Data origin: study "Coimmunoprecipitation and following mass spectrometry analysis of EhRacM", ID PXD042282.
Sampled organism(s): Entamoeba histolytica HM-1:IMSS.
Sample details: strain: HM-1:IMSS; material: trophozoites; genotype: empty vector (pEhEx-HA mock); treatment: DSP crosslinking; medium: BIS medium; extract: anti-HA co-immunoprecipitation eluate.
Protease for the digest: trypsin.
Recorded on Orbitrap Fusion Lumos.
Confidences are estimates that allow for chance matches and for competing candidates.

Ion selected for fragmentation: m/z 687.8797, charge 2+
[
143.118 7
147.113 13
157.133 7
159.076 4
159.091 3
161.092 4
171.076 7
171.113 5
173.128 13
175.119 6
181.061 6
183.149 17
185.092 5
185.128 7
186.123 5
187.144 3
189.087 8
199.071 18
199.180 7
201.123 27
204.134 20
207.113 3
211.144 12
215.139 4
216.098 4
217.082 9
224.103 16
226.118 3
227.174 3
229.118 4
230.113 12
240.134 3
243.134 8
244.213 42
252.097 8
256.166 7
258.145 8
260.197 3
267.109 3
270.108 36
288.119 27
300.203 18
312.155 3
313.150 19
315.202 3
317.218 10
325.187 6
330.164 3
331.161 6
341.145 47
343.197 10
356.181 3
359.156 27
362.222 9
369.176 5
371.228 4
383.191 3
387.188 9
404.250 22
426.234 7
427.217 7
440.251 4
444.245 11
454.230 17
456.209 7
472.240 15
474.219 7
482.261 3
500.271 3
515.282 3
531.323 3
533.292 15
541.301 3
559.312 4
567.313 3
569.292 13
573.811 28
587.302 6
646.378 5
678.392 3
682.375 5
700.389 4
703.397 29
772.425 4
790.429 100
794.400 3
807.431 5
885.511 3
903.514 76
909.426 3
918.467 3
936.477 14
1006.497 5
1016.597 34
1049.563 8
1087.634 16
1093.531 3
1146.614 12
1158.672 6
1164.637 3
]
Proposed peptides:
1) ESAALISGIESIGK 99%
Intensity explained: 66%
Backbone bonds with an ion: 12 of 13
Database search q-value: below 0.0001
Source protein: Uncharacterized protein (EHI_049950, C4LUJ3)
Taxon: Entamoeba histolytica
Residues whose order the peaks leave open: E1-S2
Peak annotations: 790.429 = y8 | 903.514 = y9 | 341.145 = b4-H2O | 270.108 = b3-H2O | 1016.597 = y10 | 703.397 = y7 | 359.156 = b4 | 201.123 = int(IS) | 288.119 = b3 | 404.250 = y4 | 204.134 = y2 | 199.071 = b2-H2O | 454.230 = b5-H2O | 1087.634 = y11 | 533.292 = y5 | 472.240 = b5 | 147.113 = y1 | 173.128 = int(IS-CO) | 230.113 = int(SAA) | 444.245 = a5 | 343.197 = y7-H2O^2 | 317.218 = y3 | 217.082 = b2 | 387.188 = int(SGIE) | 258.145 = int(ISG) | 243.134 = int(IE) | 189.087 = a2 | 185.128 = int(AL) | 256.166 = int(AAL) | 143.118 = int(GI-CO) | 157.133 = int(AL-CO) | 199.180 = int(LI-CO) | 331.161 = a4 | 1158.672 = y12 | 171.113 = int(GI) | 646.378 = y6 | 186.123 = y2-H2O | 371.228 = int(LISG) | 215.139 = int(IE-CO) | 159.076 = int(SA) | 772.425 = y8-H2O | 885.511 = y9-H2O | 330.164 = int(IES) | 515.282 = y5-H2O | 567.313 = b6-H2O | 240.134 = int(ISG-H2O) | 312.155 = int(IES-H2O) | 227.174 = int(LI)